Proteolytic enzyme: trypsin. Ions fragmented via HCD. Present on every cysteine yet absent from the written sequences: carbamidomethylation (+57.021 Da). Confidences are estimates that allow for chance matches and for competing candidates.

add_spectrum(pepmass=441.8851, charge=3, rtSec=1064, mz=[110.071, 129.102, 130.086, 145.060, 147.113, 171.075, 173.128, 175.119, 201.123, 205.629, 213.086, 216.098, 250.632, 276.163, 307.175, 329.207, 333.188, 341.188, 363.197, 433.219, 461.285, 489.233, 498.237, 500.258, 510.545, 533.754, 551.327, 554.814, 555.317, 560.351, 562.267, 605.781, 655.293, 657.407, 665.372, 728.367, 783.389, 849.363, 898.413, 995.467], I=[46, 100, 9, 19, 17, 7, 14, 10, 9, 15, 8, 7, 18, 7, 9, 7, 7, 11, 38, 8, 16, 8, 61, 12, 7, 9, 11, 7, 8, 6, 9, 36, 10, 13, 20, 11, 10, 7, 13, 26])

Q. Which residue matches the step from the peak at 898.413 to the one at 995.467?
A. The match is proline (P): gap 97.054, residue mass 97.053.

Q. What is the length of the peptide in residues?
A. Length: 12 residues.

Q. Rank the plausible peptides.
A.
1. ISGAPDKYESEK [0.99]

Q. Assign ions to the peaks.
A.
y1-H2O+: 129.102
y1-NH3+: 130.086
y1+: 147.113
a2+: 173.128
b2+: 201.123
int. SGA: 216.098
y8-H2O++: 489.233
y8++: 498.237
y9++: 533.754
y10++: 562.267
y11++: 605.781
y5+: 655.293
y6+: 783.389
y7+: 898.413
y8+: 995.467

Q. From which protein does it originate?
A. Myelin-associated glycoprotein (Mag, P20917, Mus musculus), residues 564 to 575.